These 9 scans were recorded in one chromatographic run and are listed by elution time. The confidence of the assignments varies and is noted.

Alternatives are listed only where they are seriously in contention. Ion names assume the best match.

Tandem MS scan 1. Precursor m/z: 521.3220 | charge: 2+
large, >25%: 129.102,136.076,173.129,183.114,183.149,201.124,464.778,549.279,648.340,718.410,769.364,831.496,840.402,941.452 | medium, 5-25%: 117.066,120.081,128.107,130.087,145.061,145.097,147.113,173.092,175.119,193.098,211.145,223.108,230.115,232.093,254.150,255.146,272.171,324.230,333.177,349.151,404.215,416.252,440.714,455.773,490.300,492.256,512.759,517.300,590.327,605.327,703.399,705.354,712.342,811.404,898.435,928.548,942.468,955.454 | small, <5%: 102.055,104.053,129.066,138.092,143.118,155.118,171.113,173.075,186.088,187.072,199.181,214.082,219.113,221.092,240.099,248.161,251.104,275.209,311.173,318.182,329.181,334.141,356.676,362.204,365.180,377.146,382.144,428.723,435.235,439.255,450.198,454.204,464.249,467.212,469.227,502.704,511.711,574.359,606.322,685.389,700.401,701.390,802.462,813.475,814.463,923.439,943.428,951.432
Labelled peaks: 147.113 [y1 +K]; 248.161 [y2 +T]; 362.204 [y3 +N]; 490.300 [y4 +K]; 605.327 [y5 +D]; 718.410 [y6 +L]; 831.496 [y7 +I]; 416.252 [y7 2+]; 928.548 [y8 +P]; 464.778 [y8 2+]; 211.145 [b2 +LP]; 324.230 [b3 +I]; 129.102 [y1-H2O]; 130.087 [y1-NH3]; 700.401 [y6-H2O]; 701.390 [y6-NH3]; 814.463 [y7-NH3]; 455.773 [y8-H2O 2+]; 183.149 [a2]; 439.255 [int(PILD)]
Assignment: LPILDKNTK
Chance of being right: 99%
Intensity explained: 28%
Residues the ladder does not order: none
Looks chimeric with: SGSYMIAGEK/2 at m/z 521.75, with 145.061 [b2]; 232.093 [b3]; 333.177 [y3]; 404.215 [y4]; 517.300 [y5]; 648.340 [y6]; 811.404 [y7]; 898.435 [y8]; 955.454 [y9]

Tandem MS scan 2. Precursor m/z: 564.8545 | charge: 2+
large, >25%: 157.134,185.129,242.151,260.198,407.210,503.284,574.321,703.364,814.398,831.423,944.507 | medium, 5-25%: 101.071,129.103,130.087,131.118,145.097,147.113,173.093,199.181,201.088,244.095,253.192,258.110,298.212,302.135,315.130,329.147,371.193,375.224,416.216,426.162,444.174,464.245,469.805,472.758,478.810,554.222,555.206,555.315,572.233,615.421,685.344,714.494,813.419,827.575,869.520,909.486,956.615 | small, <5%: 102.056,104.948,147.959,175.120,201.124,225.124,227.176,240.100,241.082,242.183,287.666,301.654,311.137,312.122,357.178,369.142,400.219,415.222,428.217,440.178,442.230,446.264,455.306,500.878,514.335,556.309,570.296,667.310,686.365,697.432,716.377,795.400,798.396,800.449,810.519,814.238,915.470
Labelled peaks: 147.113 [y1 +K]; 260.198 [y2 +L]; 615.421 [y5 +NKL]; 714.494 [y6 +V]; 827.575 [y7 +I]; 956.615 [y8 +E]; 478.810 [y8 2+]; 514.335 [y9 2+ +A]; 173.093 [b2 +TA]; 302.135 [b3 +E]; 415.222 [b4 +I]; 869.520 [b8]; 129.103 [y1-H2O]; 130.087 [y1-NH3]; 469.805 [y8-H2O 2+]; 145.097 [a2]; 102.056 [immonium E]
Assignment: TAEIVNKLLK
Chance of being right: 99%
Intensity explained: 19%
Residues the ladder does not order: N6-L8

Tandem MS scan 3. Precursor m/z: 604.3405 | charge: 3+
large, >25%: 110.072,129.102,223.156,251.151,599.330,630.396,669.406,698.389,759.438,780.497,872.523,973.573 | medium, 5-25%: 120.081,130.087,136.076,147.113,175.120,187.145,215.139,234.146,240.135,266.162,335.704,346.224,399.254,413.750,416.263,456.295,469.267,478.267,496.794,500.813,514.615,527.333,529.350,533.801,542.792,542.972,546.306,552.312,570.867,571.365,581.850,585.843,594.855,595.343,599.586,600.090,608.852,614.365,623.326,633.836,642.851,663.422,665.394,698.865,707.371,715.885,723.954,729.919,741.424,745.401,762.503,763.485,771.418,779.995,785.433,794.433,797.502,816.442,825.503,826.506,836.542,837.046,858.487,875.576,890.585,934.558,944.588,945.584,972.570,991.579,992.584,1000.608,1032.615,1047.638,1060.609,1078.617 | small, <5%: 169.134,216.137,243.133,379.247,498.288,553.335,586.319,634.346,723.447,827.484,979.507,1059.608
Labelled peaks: 175.120 [y1 +R]; 456.295 [y4 +LAP]; 527.333 [y5 +A]; 614.365 [y6 +S]; 745.401 [y7 +M]; 816.442 [y8 +A]; 979.507 [y9 +Y]; 266.162 [b2 +KH]; 498.288 [b8 2+]; 533.801 [b9 2+ +A]; 599.330 [b10 2+ +M]; 642.851 [b11 2+ +S]; 633.836 [b11-H2O 2+]; 110.072 [immonium H]; 136.076 [immonium Y]
Assignment: KHKIPVEYAMSALAPR
Chance of being right: 45%
Runners-up: KHKLPVEYAMSALAPR (prob. 45%)
I/L variants: identical fragment masses.
Looks chimeric with: HIISVLVLHKPGVLQR/3 at m/z 603.71, with 251.151 [b2]; 416.263 [y3]; 663.422 [b6]; 669.406 [y6]; 797.502 [y7]; 875.576 [b8]; 934.558 [y8]

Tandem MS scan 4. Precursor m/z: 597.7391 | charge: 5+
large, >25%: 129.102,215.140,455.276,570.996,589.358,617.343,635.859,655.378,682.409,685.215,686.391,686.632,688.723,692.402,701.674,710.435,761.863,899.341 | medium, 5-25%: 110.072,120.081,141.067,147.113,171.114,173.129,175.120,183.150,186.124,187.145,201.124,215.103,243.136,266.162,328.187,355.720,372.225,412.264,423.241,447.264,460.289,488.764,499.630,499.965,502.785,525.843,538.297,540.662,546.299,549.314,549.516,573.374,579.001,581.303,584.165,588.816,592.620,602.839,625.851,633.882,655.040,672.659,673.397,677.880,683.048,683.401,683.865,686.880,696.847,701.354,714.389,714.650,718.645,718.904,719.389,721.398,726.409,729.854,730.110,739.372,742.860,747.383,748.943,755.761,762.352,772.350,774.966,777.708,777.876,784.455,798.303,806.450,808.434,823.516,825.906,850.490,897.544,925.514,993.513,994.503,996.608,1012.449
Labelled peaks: 175.120 [y1 +R]; 460.289 [y4 +TAL]; 573.374 [y5 +I]; 710.435 [y6 +H]; 355.720 [y6 2+]; 823.516 [y7 +L]; 412.264 [y7 2+]; 525.843 [y9 2+ +VK]; 633.882 [y11 2+ +TD]; 682.409 [y12 2+ +P]; 455.276 [y12 3+]; 774.966 [y14 2+ +GK]; 540.662 [y15 3+ +A]; 579.001 [y16 3+ +D]; 925.514 [y17 2+ +D]; 617.343 [y17 3+]; 655.040 [y18 3+ +L]; 688.723 [y19 3+ +T]; 726.409 [y20 3+ +I]; 549.314 [y26 5+]; 243.136 [b2 +LE]; 721.398 [b7]; 808.434 [b8 +S]; 625.851 [b12 2+]; 747.383 [b15 2+ +DAG]; 673.397 [y12-H2O 2+]; 502.785 [b10-H2O 2+]; 215.140 [a2]; 372.225 [int(GKVS)]; 110.072 [immonium H]; 549.516 [y26 5+ iso1]; 655.378 [y18 3+ iso1]
Assignment: LEGHGKVSITLDDAGKPTDVKLHITALR
Chance of being right: 99%
Intensity explained: 34%
Residues the ladder does not order: L1-E2, G3-V7, T18-D19, V20-K21, T25-L27

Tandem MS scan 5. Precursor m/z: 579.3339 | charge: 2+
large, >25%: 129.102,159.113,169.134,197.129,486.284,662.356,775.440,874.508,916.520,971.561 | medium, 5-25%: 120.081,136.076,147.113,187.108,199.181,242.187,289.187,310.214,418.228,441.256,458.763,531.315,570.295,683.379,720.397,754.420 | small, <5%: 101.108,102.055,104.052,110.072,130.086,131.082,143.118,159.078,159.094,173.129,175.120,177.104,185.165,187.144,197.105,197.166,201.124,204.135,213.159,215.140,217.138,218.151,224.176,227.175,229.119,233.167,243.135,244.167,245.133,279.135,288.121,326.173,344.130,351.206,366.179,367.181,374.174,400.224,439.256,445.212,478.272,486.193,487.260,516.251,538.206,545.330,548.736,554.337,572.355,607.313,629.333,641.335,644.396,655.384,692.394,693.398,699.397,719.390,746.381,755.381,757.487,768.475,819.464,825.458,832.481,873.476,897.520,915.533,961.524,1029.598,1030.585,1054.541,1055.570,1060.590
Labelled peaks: 147.113 [y1 +K]; 218.151 [y2 +A]; 289.187 [y3 +A]; 418.228 [y4 +E]; 531.315 [y5 +I]; 662.356 [y6 +M]; 775.440 [y7 +I]; 874.508 [y8 +V]; 971.561 [y9 +P]; 486.284 [y9 2+]; 187.108 [b2 +SV]; 129.102 [y1-H2O]; 130.086 [y1-NH3]; 201.124 [y2-NH3]; 400.224 [y4-H2O]; 159.113 [a2]; 169.134 [int(VP-CO)]; 185.165 [int(VI-CO)]; 197.129 [int(VP)]; 213.159 [int(VI)]; 215.140 [int(IE-CO)]; 217.138 [int(IM-CO)]; 243.135 [int(IE)]; 245.133 [int(IM)]; 310.214 [int(PVI)]; 374.174 [int(MIE)]; 441.256 [int(PVIM)]; 445.212 [int(MIEA)]; 487.260 [int(IMIE)]; 554.337 [int(PVIMI)]; 683.379 [int(PVIMIE)]; 101.108 [immonium K]; 102.055 [immonium E]; 104.052 [immonium M]
Assignment: SVPVIMIEAAK
Chance of being right: 99%
Intensity explained: 68%
Residues the ladder does not order: S1-V2
Looks chimeric with: KLPVIEMLSK/2 at m/z 579.35, with 242.187 [b2]; 478.272 [y4]; 607.313 [y5]; 720.397 [y6]; 819.464 [y7]; 916.520 [y8]; 1029.598 [y9]

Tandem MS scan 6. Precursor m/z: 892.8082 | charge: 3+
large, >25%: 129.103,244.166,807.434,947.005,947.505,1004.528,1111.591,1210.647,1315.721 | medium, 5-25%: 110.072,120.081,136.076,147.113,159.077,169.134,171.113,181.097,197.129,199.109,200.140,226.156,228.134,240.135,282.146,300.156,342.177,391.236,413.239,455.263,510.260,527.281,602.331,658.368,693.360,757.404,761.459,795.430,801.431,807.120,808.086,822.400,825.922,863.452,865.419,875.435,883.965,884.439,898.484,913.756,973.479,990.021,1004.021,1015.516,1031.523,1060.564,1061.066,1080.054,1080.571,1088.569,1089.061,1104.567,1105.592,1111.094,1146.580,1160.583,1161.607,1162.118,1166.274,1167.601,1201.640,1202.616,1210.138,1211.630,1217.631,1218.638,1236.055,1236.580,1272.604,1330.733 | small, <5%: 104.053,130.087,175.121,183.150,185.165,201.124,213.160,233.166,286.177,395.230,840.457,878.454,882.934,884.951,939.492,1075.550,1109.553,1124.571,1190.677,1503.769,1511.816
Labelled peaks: 147.113 [y1 +K]; 244.166 [y2 +P]; 391.236 [y3 +F]; 761.459 [y6 +ELK]; 898.484 [y15 2+]; 947.005 [y16 2+ +P]; 1004.021 [y17 2+ +N]; 1060.564 [y18 2+ +L]; 1111.094 [y19 2+ +T]; 1161.607 [y20 2+ +T]; 1210.138 [y21 2+ +P]; 159.077 [b2 +AS]; 129.103 [y1-H2O]; 130.087 [y1-NH3]; 226.156 [y2-H2O]; 1201.640 [y21-NH3 2+]; 240.135 [b3-H2O]; 282.146 [int(PTT-H2O)]; 300.156 [int(PTT)]; 413.239 [int(PTTL)]; 527.281 [int(PTTLN)]; 104.053 [immonium M]; 120.081 [immonium F]; 136.076 [immonium Y]; 947.505 [y16 2+ iso1]; 1004.528 [y17 2+ iso1]; 1061.066 [y18 2+ iso1]; 1162.118 [y20 2+ iso1]
Assignment: ASVPTTLNPAGMDLIRYDELKFPK
Chance of being right: 99%
Intensity explained: 41%
Residues the ladder does not order: A1-S2, A10-D18, E19-K21

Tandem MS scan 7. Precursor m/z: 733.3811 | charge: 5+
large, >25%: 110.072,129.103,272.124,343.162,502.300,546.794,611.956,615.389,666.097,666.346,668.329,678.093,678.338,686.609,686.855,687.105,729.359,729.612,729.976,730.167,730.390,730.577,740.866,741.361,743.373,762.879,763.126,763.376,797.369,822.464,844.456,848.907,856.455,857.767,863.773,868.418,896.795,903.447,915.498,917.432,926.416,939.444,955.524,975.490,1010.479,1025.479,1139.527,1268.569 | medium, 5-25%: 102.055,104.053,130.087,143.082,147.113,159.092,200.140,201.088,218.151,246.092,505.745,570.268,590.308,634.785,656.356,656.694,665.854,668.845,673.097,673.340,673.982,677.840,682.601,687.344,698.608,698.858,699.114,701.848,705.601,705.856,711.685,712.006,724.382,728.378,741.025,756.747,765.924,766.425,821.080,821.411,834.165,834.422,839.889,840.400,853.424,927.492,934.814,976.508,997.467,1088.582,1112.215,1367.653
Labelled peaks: 147.113 [y1 +K]; 218.151 [y2 +A]; 502.300 [y5 +GNL]; 615.389 [y6 +L]; 844.456 [y8 +ND]; 975.490 [y9 +M]; 1088.582 [y10 +L]; 765.924 [y14 2+]; 822.464 [y15 2+ +L]; 915.498 [y16 2+ +W]; 656.356 [y17 3+ +H]; 728.378 [y19 3+ +SE]; 857.767 [y22 3+ +SWD]; 903.447 [y23 3+ +H]; 743.373 [b7]; 856.455 [b8 +I]; 955.524 [b9 +V]; 546.794 [b10 2+ +H]; 590.308 [b11 2+ +S]; 740.866 [b13 2+ +WD]; 848.907 [b15 2+ +SE]; 917.432 [b16 2+ +H]; 611.956 [b16 3+]; 1010.479 [b17 2+ +W]; 673.982 [b17 3+]; 711.685 [b18 3+ +L]; 821.080 [b21 3+ +SKI]; 896.795 [b23 3+ +NL]; 129.103 [y1-H2O]; 130.087 [y1-NH3]; 200.140 [y2-H2O]; 839.889 [b15-H2O 2+]; 840.400 [b15-NH3 2+]; 729.976 [prec-NH3 5+]; 246.092 [int(MN)]; 272.124 [int(VGD)]; 343.162 [int(NDL)]; 102.055 [immonium E]; 104.053 [immonium M]; 110.072 [immonium H]; 159.092 [immonium W]; 656.694 [y17 3+ iso1]; 741.361 [b13 2+ iso1]; 766.425 [y14 2+ iso1]; 821.411 [b21 3+ iso1]
Assignment: LRDSVGDIVHSWDSEHWLSKINLMNDLGNLAK
Chance of being right: 45%
Runners-up: LRDSVGDIVHSWDSEHWISKINLMNDLGNLAK (prob. 45%)
I/L variants: identical fragment masses.

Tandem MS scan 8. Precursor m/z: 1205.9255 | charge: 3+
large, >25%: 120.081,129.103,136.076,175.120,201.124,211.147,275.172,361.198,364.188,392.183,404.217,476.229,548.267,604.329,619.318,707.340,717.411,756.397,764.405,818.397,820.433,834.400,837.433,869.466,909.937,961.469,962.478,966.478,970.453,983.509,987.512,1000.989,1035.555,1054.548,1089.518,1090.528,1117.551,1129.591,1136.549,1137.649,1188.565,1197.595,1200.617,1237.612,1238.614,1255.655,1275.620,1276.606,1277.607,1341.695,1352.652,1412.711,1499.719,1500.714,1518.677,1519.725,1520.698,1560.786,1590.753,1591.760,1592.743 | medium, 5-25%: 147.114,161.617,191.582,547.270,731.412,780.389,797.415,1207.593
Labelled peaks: 147.114 [y1 +K]; 275.172 [y3 +GA]; 404.217 [y4 +E]; 604.329 [y6 +SL]; 717.411 [y7 +I]; 1035.555 [y10 +GNF]; 1237.612 [y12 +SD]; 619.318 [y12 2+]; 1352.652 [y13 +D]; 1499.719 [y14 +F]; 756.397 [b7]; 869.466 [b8 +L]; 983.509 [b9 +N]; 1054.548 [b10 +A]; 1341.695 [b13 +AES]; 1412.711 [b14 +A]; 780.389 [b15 2+ +F]; 129.103 [y1-H2O]; 201.124 [y2-NH3]; 834.400 [y16-H2O 2+]; 1592.743 [y31-H2O 2+]; 966.478 [b9-NH3]; 1000.989 [b20-NH3 2+]; 120.081 [immonium F]; 1238.614 [y12 iso1]; 1500.714 [y14 iso1]
Assignment: KEGVDNILNAAESAFGSNISVFDSDGNFISLEGAK
Chance of being right: 90%
Intensity explained: 36%
Residues the ladder does not order: K1-I7, A11-S13, G16-V21, S24-D25, G26-F28, S30-L31, G33-A34

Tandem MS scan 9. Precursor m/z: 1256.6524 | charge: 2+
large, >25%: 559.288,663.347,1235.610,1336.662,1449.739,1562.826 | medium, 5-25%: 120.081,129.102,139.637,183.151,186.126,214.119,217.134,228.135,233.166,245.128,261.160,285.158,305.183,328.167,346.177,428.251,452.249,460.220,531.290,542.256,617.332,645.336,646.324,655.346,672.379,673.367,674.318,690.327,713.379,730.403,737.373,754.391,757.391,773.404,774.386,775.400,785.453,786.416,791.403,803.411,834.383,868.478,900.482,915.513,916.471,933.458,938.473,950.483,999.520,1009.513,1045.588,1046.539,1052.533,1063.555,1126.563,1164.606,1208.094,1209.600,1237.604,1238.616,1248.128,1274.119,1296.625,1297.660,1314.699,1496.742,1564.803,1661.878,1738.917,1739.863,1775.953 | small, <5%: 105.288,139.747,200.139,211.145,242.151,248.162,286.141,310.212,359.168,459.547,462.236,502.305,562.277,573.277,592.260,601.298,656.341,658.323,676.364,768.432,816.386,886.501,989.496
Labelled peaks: 248.162 [y2 +TK]; 305.183 [y3 +G]; 452.249 [y4 +F]; 663.347 [y6 +PN]; 791.403 [y7 +Q]; 938.473 [y8 +F]; 1009.513 [y9 +A]; 1235.610 [y11 +PE]; 1336.662 [y12 +T]; 1449.739 [y13 +I]; 1562.826 [y14 +L]; 1661.878 [y15 +V]; 1775.953 [y16 +N]; 1126.563 [y20 2+]; 261.160 [b2 +LF]; 737.373 [b6]; 950.483 [b8 +NV]; 1063.555 [b9 +L]; 129.102 [y1-H2O]; 645.336 [y6-H2O]; 646.324 [y6-NH3]; 773.404 [y7-H2O]; 774.386 [y7-NH3]; 1052.533 [y19-NH3 2+]; 834.383 [b7-NH3]; 933.458 [b8-NH3]; 1046.539 [b9-NH3]; 233.166 [a2]; 1248.128 [prec-NH3 2+]; 186.126 [int(NV-CO)]; 214.119 [int(NV)]; 217.134 [int(PF-CO)]; 245.128 [int(PF)]; 328.167 [int(PFT-H2O)]; 346.177 [int(PFT)]; 428.251 [int(TNVL)]; 460.220 [int(PFTN)]; 462.236 [int(FTNV)]; 559.288 [int(PFTNV)]; 120.081 [immonium F]
Assignment: LFMPFTNVLITPEAFQPNFGTK
Chance of being right: 99%
Intensity explained: 63%
Residues the ladder does not order: L1-F2, M3-T6, P12-E13, P17-N18, T21-K22

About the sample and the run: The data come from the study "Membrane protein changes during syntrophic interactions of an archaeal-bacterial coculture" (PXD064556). Organisms in this study: Nitratidesulfovibrio vulgaris str. Hildenborough and Methanococcus maripaludis S2. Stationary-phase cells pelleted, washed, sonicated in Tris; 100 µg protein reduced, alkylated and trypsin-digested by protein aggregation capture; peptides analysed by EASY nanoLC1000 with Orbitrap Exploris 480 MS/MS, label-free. Sample conditions: treatment: monoculture; material: whole cells; medium: CCMA medium, anaerobic, 37 °C; time: stationary phase. Proteolysis was carried out with trypsin. Instrument: Orbitrap Exploris 480; fragmentation: HCD.